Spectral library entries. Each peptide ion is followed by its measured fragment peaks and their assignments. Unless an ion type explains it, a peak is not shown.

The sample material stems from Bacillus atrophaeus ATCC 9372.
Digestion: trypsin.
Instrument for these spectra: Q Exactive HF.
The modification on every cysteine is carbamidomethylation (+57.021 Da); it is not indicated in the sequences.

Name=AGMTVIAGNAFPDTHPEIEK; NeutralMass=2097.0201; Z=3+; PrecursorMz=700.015
# Ion m/z	I [%]	Annotation
147.112	5.5	y(1)
172.071	8.2	GN internal
173.128	6.5	TV-CO internal
183.112	4.0	TV-H2O internal
201.123	7.0	TV internal
215.084	7.5	MT-H2O internal
233.095	4.8	MT internal
243.108	23.4	AGN internal
260.106	4.7	b(3)
314.147	14.7	AGNA internal
333.156	3.7	a(4)
343.142	19.9	b(4)-H2O
361.153	10.5	b(4)
389.239	4.2	y(3)
390.176	3.3	GNAF internal
427.225	4.6	y(7)++
432.225	4.3	a(5)
442.211	17.3	b(5)-H2O
451.190	3.8	PDTH internal
460.221	6.3	b(5)
533.262	15.8	y(9)++
555.292	4.1	b(6)-H2O
606.797	9.2	y(10)++
615.334	36.6	y(5)
727.843	5.3	y(13)++
728.350	5.4	y(13)++ M+1
752.388	4.6	y(6)
763.367	7.1	y(14)++
819.906	6.3	y(15)++
853.437	12.7	y(7)
869.440	7.3	y(16)++
968.468	7.0	y(8)
1047.519	7.0	y(9)-H2O
1048.503	3.5	y(9)-NH3
1065.519	100.0	y(9)
1212.592	19.3	y(10)
1283.620	5.6	y(11)
1454.679	3.3	y(13)
$$$$
Chance of being right: 0.99

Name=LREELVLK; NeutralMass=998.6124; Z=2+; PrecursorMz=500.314
# Ion m/z	I [%]	Annotation
72.081	35.2	imm. V
84.081	31.7	imm. K-NH3
86.097	70.7	imm. L/I
101.107	2.5	imm. K
129.102	50.3	y(1)-H2O
130.086	41.1	y(1)-NH3
147.112	78.4	y(1)
242.186	11.2	y(2)-H2O
253.165	3.8	b(2)-NH3
260.196	43.0	y(2)
270.189	2.5	b(2)
321.184	5.3	b(5)++
359.265	5.3	y(3)
399.234	1.7	b(3)
443.773	2.1	y(7)++
472.347	2.7	y(4)
491.804	3.5	prec-NH3++
528.278	16.7	b(4)
613.362	4.0	a(5)
641.360	56.4	b(5)
712.433	25.9	a(6)
723.401	2.2	b(6)-NH3
730.440	3.0	y(6)
740.429	100.0	b(6)
825.520	19.9	a(7)
853.512	37.3	b(7)
$$$$
Chance of being right: 0.99